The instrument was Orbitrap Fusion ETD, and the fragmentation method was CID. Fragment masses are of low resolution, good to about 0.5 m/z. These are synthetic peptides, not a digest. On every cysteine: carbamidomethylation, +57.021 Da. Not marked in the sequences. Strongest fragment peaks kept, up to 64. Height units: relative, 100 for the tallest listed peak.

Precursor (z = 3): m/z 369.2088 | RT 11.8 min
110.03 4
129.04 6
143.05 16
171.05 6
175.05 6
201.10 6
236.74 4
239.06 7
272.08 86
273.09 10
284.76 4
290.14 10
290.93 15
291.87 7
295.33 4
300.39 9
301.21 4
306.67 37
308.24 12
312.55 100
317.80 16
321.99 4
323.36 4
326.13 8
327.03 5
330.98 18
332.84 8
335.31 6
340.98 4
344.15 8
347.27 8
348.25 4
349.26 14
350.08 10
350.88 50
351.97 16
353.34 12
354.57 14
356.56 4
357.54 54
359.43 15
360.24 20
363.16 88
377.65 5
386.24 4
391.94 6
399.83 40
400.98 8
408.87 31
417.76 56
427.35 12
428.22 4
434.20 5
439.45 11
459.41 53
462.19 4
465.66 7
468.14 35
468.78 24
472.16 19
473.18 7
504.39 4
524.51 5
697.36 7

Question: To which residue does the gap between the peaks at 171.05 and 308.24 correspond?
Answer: The spacing comes out at 137.19. That corresponds to histidine (H), residue mass 137.06.

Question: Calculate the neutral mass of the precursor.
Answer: From (m/z − 1.00728) × 3 we get 1104.605 Da.

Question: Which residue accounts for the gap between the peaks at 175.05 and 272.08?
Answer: A difference of 97.03 is observed; it matches proline (P), residue mass 97.05.

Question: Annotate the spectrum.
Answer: [(175.05, "y1+ +R"), (272.08, "y2+ +P"), (472.16, "y4+ +AE"), (697.36, "y6+ +PK"), (349.26, "y6++"), (399.83, "y7++ +T"), (468.14, "y8++ +H"), (312.55, "y8+++"), (171.05, "b2+ +GL"), (308.24, "b3+ +H"), (317.80, "b6++ +TPK"), (353.34, "b7++ +A"), (417.76, "b8++ +E"), (290.14, "b3-H2O+"), (143.05, "a2+"), (344.15, "b7-H2O++ or y9-H2O+++"), (408.87, "b8-H2O++ or b4+"), (363.16, "precursor-H2O+++"), (110.03, "H immonium"), (473.18, "y4+ isotope")]

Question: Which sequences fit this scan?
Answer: GLHTPKAEPR (prob. 0.99)